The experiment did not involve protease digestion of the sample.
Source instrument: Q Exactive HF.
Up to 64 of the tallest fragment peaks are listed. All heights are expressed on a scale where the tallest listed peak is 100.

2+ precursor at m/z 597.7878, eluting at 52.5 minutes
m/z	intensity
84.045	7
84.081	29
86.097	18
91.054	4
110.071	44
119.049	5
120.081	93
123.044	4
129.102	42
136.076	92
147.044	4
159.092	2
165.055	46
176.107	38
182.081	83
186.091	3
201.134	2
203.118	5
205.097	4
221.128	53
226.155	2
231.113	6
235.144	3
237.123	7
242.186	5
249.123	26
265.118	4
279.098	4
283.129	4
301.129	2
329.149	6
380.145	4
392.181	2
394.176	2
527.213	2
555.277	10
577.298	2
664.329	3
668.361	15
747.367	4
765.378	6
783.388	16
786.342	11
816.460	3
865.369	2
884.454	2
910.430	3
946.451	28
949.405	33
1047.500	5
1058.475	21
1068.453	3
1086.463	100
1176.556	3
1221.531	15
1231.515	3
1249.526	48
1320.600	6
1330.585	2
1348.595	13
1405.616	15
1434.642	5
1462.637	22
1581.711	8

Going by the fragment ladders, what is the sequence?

The precursor sits at m/z 597.7878 with charge 2+, so the neutral mass is 1193.561 Da.

y ladder from the C-terminus, baseline water + proton = 19.018:
y1 182.081: +163.063 = Y
y2 283.129: +101.048 = T
y? 555.277: +272.148 = unidentified residues
y? 668.361: +113.084 = L/I
y? 783.388: +115.027 = D
y? 946.451: +163.063 = Y
y? 1047.500: +101.049 = T
Gap from the last y ion to MH+: 147.07 = F

Reading the b ions from the N-terminus, with a proton (1.007) as the start:
b2 249.123: +248.116 = a gap consistent with F + T
b4 527.213: +278.090 = a gap consistent with D + Y, or F + M, or M + M(+15.99)

So far the sequence reads FTYDL[gap 272.148]TY, with masses in place of the unread parts. Mass does not tell L from I, so L stands for either.

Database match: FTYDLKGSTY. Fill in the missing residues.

KGS accounts for the 272.148 gap (calc. 272.148).
Total: 1193.560 Da calculated, 1193.561 Da from the precursor.

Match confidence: very strong, 99%
Fragment assignments:
Imm-K-NH3 84.081
Imm-L/I 86.097
Imm-F 120.081
Imm-Y 136.076
y(1) 182.081
a(2) 221.128
b(2)-H2O 231.113
internal LK 242.186
b(2) 249.123
y(2)-H2O 265.118
internal YD 279.098
y(2) 283.129
internal TYD 380.145
internal YDL 392.181
b(3)-H2O 394.176
b(4) 527.213
y(5) 555.277
y(6) 668.361
y(7)-H2O 765.378
y(7) 783.388
y(8) 946.451
y(9) 1047.500
Apparently also in the isolation window: RYYSSEYHYVGGFY (3+), giving y(2) 329.149, b(6) 786.342, b(7) 949.405, b(8) 1086.463, b(9) 1249.526, b(10) 1348.595, b(11) 1405.616, b(12) 1462.637